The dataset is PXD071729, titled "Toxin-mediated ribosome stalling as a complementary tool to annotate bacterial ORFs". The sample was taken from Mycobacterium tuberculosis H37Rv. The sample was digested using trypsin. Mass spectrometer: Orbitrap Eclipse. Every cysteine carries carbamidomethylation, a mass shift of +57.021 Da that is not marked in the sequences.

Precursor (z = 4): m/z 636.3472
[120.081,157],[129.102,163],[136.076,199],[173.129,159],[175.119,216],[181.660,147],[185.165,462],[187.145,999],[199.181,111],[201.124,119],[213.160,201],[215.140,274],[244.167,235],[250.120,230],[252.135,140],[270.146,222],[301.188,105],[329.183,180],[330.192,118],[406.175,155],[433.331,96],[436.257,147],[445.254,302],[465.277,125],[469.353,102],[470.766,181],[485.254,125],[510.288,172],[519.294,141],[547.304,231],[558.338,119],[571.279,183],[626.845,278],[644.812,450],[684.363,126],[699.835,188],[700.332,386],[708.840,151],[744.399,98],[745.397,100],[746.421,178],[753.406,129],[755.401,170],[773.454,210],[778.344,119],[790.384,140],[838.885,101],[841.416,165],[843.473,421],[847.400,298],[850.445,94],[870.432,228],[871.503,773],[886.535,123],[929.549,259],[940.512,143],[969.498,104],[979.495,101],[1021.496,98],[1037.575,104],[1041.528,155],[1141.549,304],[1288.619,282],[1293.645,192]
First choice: IVTGGVESALAAHAVEPPPSTLAAQR (prob. 0.90)
Matched intensity: 23%
From protein: 3-hydroxyisobutyryl-CoA hydrolase (echA9, O53419)
Residues: 199-224
Protein's organism: Mycobacterium tuberculosis
Residues whose order the peaks leave open: I1-V2, T3-E16, A23-Q25
Fragment matches:
- y(1), 175.119
- y(4), 445.254
- y(5), 558.338
- y(6)^2, 330.192
- y(7), 746.421
- y(8), 843.473
- y(9), 940.512
- y(9)^2, 470.766
- y(10), 1037.575
- y(10)^2, 519.294
- b(2), 213.160
- b(16)^2, 753.406
- b(18)^2, 850.445
- y(10)-H2O^2, 510.288
- b(16)-H2O^2, 744.399
- a(2), 185.165
Likely also present: TINYQFGDVDAHGAMIR, charge 3, m/z 636.64; its peaks: b(2) 215.140, b(3) 329.183, y(5) 547.304, y(6) 684.363, y(7) 755.401, y(8) 870.432, y(9) 969.498, y(11) 1141.549, y(12) 1288.619